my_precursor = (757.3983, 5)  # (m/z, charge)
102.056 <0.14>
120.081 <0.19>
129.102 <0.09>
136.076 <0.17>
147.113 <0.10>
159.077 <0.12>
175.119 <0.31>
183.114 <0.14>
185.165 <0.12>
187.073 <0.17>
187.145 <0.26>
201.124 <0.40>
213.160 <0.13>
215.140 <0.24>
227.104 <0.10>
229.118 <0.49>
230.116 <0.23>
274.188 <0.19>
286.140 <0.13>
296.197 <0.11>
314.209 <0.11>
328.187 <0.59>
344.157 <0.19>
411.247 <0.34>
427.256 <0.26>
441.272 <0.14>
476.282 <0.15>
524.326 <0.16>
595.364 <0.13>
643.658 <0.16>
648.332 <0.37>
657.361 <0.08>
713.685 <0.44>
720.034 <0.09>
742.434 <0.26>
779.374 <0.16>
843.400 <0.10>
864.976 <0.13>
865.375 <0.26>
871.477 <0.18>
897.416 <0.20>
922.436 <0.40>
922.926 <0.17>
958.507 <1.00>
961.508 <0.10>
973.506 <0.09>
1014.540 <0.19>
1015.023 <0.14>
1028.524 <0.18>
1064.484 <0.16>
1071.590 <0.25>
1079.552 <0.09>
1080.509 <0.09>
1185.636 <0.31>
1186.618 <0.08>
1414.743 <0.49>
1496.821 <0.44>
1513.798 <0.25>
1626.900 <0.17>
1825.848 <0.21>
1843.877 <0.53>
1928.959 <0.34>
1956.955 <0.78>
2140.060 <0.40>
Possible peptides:
#1 DRVYFSEVSPRPHDTGLVTLVTQNLSEFALHVR	confident, 99%
Modified residues: none; Formula: C169H264N48O51; Calculated mass: 3781.9540 Da; Mass error: +0.3 ppm; Explained intensity: 66%; Cleavages seen: 19 of 32; From protein: Formate-dependent phosphoribosylglycinamide formyltransferase (purT, P39771); Location: 265-297; Measured neutral mass: 3781.955 Da; Order taken from the database: D1-E7, V8-D14, T15-G16
Fragment matches: 102.056 -> E immonium, 120.081 -> F immonium, 136.076 -> Y immonium, 159.077 -> internal-TG, 175.119 -> y_1, 183.114 -> internal-VT-H2O, 185.165 -> internal-LV-CO, 187.145 -> internal-TL-CO, 201.124 -> internal-VT, 213.160 -> internal-LV, 215.140 -> internal-TL, 229.118 -> internal-EV, 274.188 -> y_2, 296.197 -> internal-LVT-H2O, 314.209 -> internal-LVT, 344.157 -> internal-TQN, 411.247 -> y_3, 524.326 -> y_4, 595.364 -> y_5, 657.361 -> y_11^2, 742.434 -> y_6, 843.400 -> b_14^2, 871.477 -> y_7, 897.416 -> b_7, 922.436 -> b_16^2, 958.507 -> y_8, 1028.524 -> b_18^2, 1071.590 -> y_9, 1185.636 -> y_10, 1414.743 -> y_12, 1513.798 -> y_13, 1626.900 -> y_14, 1825.848 -> b_16-H2O, 1843.877 -> b_16, 1928.959 -> a_17, 1956.955 -> b_17, 2140.060 -> b_19-NH3

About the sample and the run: The sample under study is from Bacillus subtilis subsp. subtilis str. 168. Conditions of this sample: strain: 168. Digestion was done with trypsin. Instrument used: Q Exactive.